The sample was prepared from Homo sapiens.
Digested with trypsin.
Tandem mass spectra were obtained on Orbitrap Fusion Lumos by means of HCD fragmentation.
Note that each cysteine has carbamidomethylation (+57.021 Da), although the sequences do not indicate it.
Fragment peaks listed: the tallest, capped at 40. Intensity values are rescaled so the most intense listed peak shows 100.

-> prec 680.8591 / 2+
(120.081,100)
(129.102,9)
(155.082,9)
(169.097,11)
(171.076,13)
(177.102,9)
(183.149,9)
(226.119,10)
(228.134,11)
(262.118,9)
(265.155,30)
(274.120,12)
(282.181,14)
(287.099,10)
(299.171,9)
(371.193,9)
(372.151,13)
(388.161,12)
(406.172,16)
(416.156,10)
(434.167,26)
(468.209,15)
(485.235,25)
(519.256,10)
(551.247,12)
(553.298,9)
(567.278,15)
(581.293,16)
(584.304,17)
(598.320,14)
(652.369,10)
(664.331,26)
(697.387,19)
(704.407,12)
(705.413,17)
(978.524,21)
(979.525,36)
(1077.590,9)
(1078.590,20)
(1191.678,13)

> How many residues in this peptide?
14 amino acid residues.

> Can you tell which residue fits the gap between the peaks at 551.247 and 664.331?
Delta = 113.084; match: leucine or isoleucine (L/I) (residue mass 113.084).

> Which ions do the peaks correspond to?
265.155 is y2 +FV | 551.247 is y6 | 664.331 is y7 +I | 228.134 is b2 +LN | 299.171 is b3 +A | 485.235 is b5 +GE | 598.320 is b6 +I | 697.387 is b7 +V | 468.209 is b5-NH3 | 581.293 is b6-NH3 | 262.118 is internal GGF | 287.099 is internal GDGG | 371.193 is internal AGEI | 372.151 is internal NAGE | 120.081 is immonium F

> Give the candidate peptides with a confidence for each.
* LNAGEIVIGDGGFV (99%)

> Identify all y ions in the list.
y2, y6 and y7.

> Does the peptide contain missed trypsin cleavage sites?
Missed sites: 0.

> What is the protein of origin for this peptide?
Betaine--homocysteine S-methyltransferase 1 (BHMT, Q93088), residues 17 to 30.

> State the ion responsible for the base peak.
At m/z 120.081: immonium F, corresponding to the immonium ion of phenylalanine.